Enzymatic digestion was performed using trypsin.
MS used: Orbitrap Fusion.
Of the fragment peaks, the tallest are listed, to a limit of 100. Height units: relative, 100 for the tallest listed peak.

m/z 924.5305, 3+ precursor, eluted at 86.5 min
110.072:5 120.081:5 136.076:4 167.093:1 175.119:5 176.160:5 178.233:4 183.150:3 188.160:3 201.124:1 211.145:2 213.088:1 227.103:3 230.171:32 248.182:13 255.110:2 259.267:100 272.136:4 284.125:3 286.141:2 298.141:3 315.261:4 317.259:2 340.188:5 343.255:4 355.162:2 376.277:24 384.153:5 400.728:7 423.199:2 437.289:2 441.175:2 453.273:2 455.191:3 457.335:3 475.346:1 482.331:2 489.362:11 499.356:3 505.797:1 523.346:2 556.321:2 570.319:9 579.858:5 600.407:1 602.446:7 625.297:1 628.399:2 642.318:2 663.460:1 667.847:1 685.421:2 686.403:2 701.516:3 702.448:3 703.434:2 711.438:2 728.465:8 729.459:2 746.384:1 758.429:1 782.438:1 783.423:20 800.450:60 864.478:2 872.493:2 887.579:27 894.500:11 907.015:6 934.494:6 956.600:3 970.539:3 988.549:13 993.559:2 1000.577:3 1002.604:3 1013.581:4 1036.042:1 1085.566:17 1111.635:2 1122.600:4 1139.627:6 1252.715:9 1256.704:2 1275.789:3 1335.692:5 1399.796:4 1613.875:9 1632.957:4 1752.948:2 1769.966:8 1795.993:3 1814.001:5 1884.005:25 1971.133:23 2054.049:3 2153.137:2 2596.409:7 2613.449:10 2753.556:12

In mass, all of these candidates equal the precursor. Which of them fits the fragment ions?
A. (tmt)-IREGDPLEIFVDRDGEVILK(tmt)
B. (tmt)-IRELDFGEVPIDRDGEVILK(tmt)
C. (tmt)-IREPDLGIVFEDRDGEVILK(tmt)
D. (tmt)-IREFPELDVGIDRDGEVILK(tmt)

(tmt)-IREGDPLEIFVDRDGEVILK(tmt), choice A. Count of matched b and y ions: 23 for A, 14 for B, 15 for C and 14 for D.

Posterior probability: 99%
Explained peaks:
376.277 → y1+
489.362 → y2+
602.446 → y3+
701.516 → y4+
887.579 → y6+
1002.604 → y7+
579.858 → y8++
1632.957 → y12+
343.255 → b1+
499.356 → b2+
628.399 → b3+
685.421 → b4+
800.450 → b5+
400.728 → b5++
505.797 → b7++
1139.627 → b8+
570.319 → b8++
1252.715 → b9+
1399.796 → b10+
1613.875 → b12+
1769.966 → b13+
1036.042 → b16++
1085.566 → b17++
1256.704 → y9-NH3+
872.493 → y13-H2O++
482.331 → b2-NH3+
782.438 → b5-H2O+
783.423 → b5-NH3+
993.559 → b7-NH3+
1122.600 → b8-NH3+
1752.948 → b13-NH3+
934.494 → b14-NH3++
2054.049 → b16-NH3+
315.261 → a1+
600.407 → a3+
1111.635 → a8+
183.150 → int. PL-CO
211.145 → int. PL
213.088 → int. DP
272.136 → int. DR
286.141 → int. GEV
340.188 → int. PLE
453.273 → int. PLEI
120.081 → Imm-F
230.171 → tag ion